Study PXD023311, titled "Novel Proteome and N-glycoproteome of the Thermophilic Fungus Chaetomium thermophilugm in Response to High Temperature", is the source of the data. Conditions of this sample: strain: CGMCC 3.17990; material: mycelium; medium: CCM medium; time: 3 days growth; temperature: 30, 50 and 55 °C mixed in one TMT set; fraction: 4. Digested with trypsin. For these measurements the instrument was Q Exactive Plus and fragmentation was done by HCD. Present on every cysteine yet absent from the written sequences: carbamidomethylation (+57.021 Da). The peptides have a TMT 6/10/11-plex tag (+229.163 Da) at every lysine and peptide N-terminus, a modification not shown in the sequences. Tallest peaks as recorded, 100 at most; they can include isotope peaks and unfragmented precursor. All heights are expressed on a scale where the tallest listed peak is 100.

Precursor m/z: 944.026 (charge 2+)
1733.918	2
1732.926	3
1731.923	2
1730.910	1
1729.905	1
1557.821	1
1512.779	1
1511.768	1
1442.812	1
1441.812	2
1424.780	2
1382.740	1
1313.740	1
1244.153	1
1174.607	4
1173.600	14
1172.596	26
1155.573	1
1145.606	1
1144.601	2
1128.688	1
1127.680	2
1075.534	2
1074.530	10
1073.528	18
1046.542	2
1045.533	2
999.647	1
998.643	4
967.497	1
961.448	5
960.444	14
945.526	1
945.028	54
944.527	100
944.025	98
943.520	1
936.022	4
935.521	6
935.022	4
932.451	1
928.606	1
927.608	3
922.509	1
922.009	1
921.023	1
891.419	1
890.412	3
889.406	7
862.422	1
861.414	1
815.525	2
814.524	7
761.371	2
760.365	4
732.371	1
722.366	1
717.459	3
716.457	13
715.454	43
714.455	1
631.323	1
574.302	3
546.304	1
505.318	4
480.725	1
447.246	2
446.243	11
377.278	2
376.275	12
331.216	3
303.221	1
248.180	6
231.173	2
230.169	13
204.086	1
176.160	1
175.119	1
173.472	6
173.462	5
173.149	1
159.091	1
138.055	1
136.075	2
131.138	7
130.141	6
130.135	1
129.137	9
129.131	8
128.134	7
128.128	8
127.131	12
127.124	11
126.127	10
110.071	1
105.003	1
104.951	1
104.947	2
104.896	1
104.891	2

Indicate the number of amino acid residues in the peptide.
Peptide length = 13 residues.

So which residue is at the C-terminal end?
K (lysine).

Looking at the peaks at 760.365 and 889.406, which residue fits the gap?
For a gap of 129.041, the match is glutamate (E), with residue mass 129.043.

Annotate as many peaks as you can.
126.13 reporter
127.12 reporter
127.13 reporter
128.13 reporter
128.13 reporter
129.13 reporter
129.14 reporter
130.14 reporter
130.14 reporter
131.14 reporter
230.17 cleaved tag
231.17 cleaved tag iso1
303.22 a1
331.22 b1
376.28 y1
377.28 y1 iso1
446.24 b2
447.25 b2 iso1
505.32 y2
546.30 a3
574.30 b3
631.32 b4
715.45 y4
716.46 y4 iso1
717.46 y4 iso2
732.37 a5
760.37 b5
761.37 b5 iso1
814.52 y5
815.53 y5 iso1
861.41 a6
862.42 a6 iso1
889.41 b6
890.41 b6 iso1
891.42 b6 iso2
927.61 y6
928.61 y6 iso1
932.45 a7
935.02 precursor-H2O++
935.52 precursor-NH3++
936.02 precursor-NH3++ iso1
944.03 precursor++
944.53 precursor++ iso1
945.03 precursor++ iso2
945.53 precursor++ iso3
960.44 b7
961.45 b7 iso1
998.64 y7
999.65 y7 iso1
1045.53 a8
1046.54 a8 iso1
1073.53 b8
1074.53 b8 iso1
1075.53 b8 iso2
1127.68 y8
1128.69 y8 iso1
1144.60 a9
1145.61 a9 iso1
1155.57 b9-NH3
1172.60 b9
1173.60 b9 iso1
1174.61 b9 iso2
1313.74 y10
1382.74 b11
1424.78 y11-NH3
1441.81 y11
1442.81 y11 iso1
1511.77 b12
1512.78 b12 iso1

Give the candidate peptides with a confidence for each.
TDQGEEALVPLEK (99%)

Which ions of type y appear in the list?
y1, y2, y4, y5, y6, y7, y8, y10 and y11.

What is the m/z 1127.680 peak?
m/z: 1127.680 | Ion: y8 | Description: the last 8 residues (EALVPLEK), charge 1+

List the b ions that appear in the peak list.
b1, b2, b3, b4, b5, b6, b7, b8, b9, b11 and b12.